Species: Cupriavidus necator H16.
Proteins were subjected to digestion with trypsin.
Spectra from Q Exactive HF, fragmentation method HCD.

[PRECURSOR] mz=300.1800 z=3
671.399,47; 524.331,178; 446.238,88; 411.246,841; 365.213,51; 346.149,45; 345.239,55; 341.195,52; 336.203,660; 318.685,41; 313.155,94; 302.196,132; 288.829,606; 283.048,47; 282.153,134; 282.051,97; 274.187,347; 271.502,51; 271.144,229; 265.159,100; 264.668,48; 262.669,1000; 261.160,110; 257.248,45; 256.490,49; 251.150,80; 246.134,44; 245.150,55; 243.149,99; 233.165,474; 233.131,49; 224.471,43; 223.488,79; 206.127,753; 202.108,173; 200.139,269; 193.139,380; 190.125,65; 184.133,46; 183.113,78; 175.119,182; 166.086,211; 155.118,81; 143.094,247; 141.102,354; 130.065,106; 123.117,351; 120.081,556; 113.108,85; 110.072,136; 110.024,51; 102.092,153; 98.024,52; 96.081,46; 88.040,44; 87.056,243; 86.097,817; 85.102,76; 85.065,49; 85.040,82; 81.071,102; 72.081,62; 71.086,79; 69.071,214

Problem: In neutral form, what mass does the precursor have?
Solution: The calculation (m/z − 1.00728) × 3 returns 897.518 Da.

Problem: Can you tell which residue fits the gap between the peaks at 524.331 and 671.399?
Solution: The distance between the peaks is 147.068, which fits the residue mass of phenylalanine (F), 147.068.

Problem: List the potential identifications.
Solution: NIFIHVR
ID confidence: 99%
Competing matches: -

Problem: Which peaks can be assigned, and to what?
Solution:
175.119: y1
274.187: y2
411.246: y3
206.127: y3^2+
524.331: y4
262.669: y4^2+
671.399: y5
336.203: y5^2+
224.471: y5^3+
87.056: a1
200.139: a2
233.165: internal IF-CO
251.150: internal IH
261.160: internal IF
72.081: imm V
86.097: imm L/I
110.072: imm H
120.081: imm F